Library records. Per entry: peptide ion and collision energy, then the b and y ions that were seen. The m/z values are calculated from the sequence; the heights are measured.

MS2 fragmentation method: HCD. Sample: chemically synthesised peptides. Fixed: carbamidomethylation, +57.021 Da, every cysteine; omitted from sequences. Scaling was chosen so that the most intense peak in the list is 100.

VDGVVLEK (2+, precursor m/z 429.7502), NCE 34
147.113	34 [y1+]
215.103	40 [b2+]
272.124	100 [b3+]
276.155	52 [y2+]
371.193	51 [b4+]
389.239	79 [y3+]
488.308	54 [y4+]
587.376	5 [y5+]
644.398	68 [y6+]
759.425	88 [y7+]

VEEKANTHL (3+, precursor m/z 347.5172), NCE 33
132.102	14 [y1+]
229.118	9 [b2+]
269.161	100 [y2+]
279.150	2 [b5++]
336.172	2 [b6++]
342.195	20 [y6++]
370.208	33 [y3+]
406.717	3 [y7++]
471.238	3 [y8++]
484.251	26 [y4+]
555.289	79 [y5+]
557.293	3 [b5+]
683.383	22 [y6+]
812.426	3 [y7+]

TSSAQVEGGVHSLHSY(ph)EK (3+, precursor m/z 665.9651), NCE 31
147.113	5 [y1+]
189.087	26 [b2+]
276.119	4 [b3+]
276.155	3 [y2+]
347.156	4 [b4+]
540.729	12 [y8++]
590.263	5 [y9++]
606.217	19 [y4+]
618.774	9 [y10++]
647.285	60 [y11++]
711.806	55 [y12++]
743.276	17 [y5+]
761.340	100 [y13++]
817.369	43 [b9+]
825.370	10 [y14++]
856.360	5 [y6+]
860.888	35 [y15++]
904.404	82 [y16++]
943.392	15 [y7+]
947.920	15 [y17++]
1080.451	16 [y8+]
1293.562	12 [y11+]
1422.605	6 [y12+]

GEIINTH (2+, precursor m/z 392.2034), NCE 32
156.077	100 [y1+]
187.071	45 [b2+]
242.629	2 [y4++]
257.124	55 [y2+]
300.155	5 [b3+]
371.167	59 [y3+]
484.251	57 [y4+]
597.336	18 [y5+]

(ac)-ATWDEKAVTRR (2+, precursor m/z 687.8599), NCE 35
175.119	79 [y1+]
215.103	11 [b2+]
301.690	2 [y5++]
331.220	4 [y2+]
365.738	42 [y6++]
401.182	5 [b3+]
430.259	100 [y7++]
432.268	7 [y3+]
487.773	14 [y8++]
516.209	4 [b4+]
531.336	6 [y4+]
580.812	18 [y9++]
600.804	3 [b10++]
602.373	15 [y5+]
631.336	16 [y10++]
645.251	1 [b5+]
730.468	7 [y6+]
844.384	9 [b7+]
859.511	5 [y7+]
943.452	2 [b8+]
974.538	7 [y8+]
1044.500	2 [b9+]
1160.617	2 [y9+]
1200.601	11 [b10+]

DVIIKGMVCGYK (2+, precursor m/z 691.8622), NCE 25
147.113	13 [y1+]
215.103	47 [b2+]
310.176	5 [y2+]
328.187	100 [b3+]
367.198	7 [y3+]
441.271	25 [b4+]
471.730	4 [y8++]
527.228	8 [y4+]
528.272	10 [y9++]
569.366	1 [b5+]
584.815	11 [y10++]
626.297	5 [y5+]
626.387	3 [b6+]
634.349	2 [y11++]
757.337	4 [y6+]
757.428	1 [b7+]
814.359	61 [y7+]
856.496	2 [b8+]
942.454	29 [y8+]
1055.538	10 [y9+]
1073.548	1 [b10+]
1168.622	2 [y10+]